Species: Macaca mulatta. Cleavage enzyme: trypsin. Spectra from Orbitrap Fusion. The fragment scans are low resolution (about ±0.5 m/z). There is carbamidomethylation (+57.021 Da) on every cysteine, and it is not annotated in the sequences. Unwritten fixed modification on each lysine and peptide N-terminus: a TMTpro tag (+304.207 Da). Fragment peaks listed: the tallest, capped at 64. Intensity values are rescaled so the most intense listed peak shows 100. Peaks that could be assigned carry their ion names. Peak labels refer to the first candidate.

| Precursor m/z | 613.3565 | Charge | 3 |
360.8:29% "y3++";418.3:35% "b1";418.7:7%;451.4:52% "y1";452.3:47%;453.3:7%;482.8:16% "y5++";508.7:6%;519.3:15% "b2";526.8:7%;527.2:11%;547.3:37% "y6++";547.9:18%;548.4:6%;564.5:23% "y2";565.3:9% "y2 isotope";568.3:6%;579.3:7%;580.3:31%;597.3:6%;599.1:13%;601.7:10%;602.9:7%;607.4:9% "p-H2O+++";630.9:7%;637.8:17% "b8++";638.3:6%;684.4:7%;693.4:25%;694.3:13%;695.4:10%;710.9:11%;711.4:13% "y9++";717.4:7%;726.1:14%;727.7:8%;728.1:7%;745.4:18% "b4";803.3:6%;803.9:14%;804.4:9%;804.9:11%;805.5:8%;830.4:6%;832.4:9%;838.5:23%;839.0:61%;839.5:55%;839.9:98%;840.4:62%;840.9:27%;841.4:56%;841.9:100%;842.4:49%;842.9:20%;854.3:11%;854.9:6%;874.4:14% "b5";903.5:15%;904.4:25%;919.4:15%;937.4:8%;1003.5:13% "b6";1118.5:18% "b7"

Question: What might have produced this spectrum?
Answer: {"LTPEEEDRLK": 0.99}